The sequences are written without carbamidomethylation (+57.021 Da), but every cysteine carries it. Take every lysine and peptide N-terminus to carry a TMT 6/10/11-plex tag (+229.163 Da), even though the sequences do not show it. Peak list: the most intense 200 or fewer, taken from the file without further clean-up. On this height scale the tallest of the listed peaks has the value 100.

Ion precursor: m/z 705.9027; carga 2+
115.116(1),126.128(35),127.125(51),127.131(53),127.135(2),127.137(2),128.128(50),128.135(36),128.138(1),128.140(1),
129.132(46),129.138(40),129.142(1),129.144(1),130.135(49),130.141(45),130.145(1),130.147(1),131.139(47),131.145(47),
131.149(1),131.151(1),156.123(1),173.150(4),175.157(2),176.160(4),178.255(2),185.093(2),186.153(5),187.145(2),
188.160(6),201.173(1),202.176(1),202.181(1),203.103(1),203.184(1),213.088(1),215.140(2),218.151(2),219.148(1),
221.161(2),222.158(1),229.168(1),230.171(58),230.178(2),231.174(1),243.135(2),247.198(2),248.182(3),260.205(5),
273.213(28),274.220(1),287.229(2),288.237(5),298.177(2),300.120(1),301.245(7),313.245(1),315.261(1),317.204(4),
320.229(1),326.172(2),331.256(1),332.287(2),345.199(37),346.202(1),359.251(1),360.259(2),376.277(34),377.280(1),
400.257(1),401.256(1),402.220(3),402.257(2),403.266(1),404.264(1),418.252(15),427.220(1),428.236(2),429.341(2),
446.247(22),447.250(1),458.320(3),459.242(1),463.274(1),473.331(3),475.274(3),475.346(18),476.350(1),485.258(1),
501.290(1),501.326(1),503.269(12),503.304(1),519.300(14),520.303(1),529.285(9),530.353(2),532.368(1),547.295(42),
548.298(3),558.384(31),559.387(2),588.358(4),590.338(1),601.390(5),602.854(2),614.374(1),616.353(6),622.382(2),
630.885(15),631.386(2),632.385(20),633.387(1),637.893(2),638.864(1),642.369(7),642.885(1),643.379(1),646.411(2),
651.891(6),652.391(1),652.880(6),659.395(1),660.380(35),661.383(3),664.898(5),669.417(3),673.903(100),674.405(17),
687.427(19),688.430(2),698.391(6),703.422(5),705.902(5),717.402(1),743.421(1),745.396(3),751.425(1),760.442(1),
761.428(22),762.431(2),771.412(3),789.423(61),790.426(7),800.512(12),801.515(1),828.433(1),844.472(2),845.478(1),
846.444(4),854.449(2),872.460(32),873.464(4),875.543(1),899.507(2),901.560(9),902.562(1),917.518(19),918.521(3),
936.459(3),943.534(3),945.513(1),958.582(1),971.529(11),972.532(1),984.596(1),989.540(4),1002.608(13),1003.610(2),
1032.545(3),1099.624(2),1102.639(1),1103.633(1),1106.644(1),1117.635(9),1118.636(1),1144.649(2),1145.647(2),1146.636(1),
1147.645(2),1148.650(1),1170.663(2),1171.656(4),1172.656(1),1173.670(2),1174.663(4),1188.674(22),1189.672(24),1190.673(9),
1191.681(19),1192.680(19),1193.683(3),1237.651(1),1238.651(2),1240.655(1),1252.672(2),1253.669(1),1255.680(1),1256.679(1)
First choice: DTTLEM(+15.99)VK
Estimated confidence: 0.99
Formula: C55[13C]8H109N11[15N]2O20S
Monoisotopic mass: 1409.7842 Da
Share of listed intensity explained: 74%
Bond coverage: 7 of 7
Protein match: CheC domain protein (Dhaf_2263, B8FST3)
Protein positions: 65-72
Taxon: Desulfitobacterium hafniense
Residues whose order the peaks leave open: none
What each peak is:
ion	m/z
y1 +K	376.277
y2 +V	475.346
y3 +M(+15.99)	622.382
y4 +E	751.425
b1 +D	345.199
b2 +T	446.247
b3 +T	547.295
b4 +L	660.380
b5 +E	789.423
b6 +M(+15.99)	936.459
y1-NH3	359.251
y2-NH3	458.320
y3-CH4SO	558.384
y4-CH4SO	687.427
y5-CH4SO	800.512
y6-CH4SO	901.560
y7-CH4SO	1002.608
b2-H2O	428.236
b3-H2O	529.285
b4-H2O	642.369
b5-H2O	771.412
b6-CH4SO	872.460
b7-CH4SO	971.529
a1	317.204
a2	418.252
a3	519.300
a4	632.385
a5	761.428
parent-CH4SO++	673.903
parent++	705.902
whole tag	230.171
tag reporter	126.128
tag reporter	127.125
tag reporter	127.131
tag reporter	127.135
tag reporter	127.137
tag reporter	128.128
tag reporter	128.135
tag reporter	128.138
tag reporter	128.140
tag reporter	129.132
tag reporter	129.138
tag reporter	129.142
tag reporter	129.144
tag reporter	130.135
tag reporter	130.141
tag reporter	130.145
tag reporter	130.147
tag reporter	131.139
tag reporter	131.145
tag reporter	131.149
tag reporter	131.151
whole tag iso1	231.174
b1 iso1	346.202
y1 iso1	377.280
b2 iso1	447.250
y2 iso1	476.350
a3 iso1	520.303
b3 iso1	548.298
y3-CH4SO iso1	559.387
a4 iso1	633.387
b4 iso1	661.383
parent-CH4SO++ iso1	674.405
y4-CH4SO iso1	688.430
a5 iso1	762.431
b5 iso1	790.426
y5-CH4SO iso1	801.515
b6-CH4SO iso1	873.464
y6-CH4SO iso1	902.562
b7-CH4SO iso1	972.532
y7-CH4SO iso1	1003.610

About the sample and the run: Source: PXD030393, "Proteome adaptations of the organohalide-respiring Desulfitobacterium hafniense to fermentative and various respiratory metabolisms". The sample was prepared from Desulfitobacterium hafniense DCB-2. Sample conditions: strain: DCB-2; material: cells; extract: OFF-Gel peptide fraction; fraction: 01. The proteins were cleaved with trypsin. Instrument = Orbitrap Fusion Lumos; fragmentation = HCD.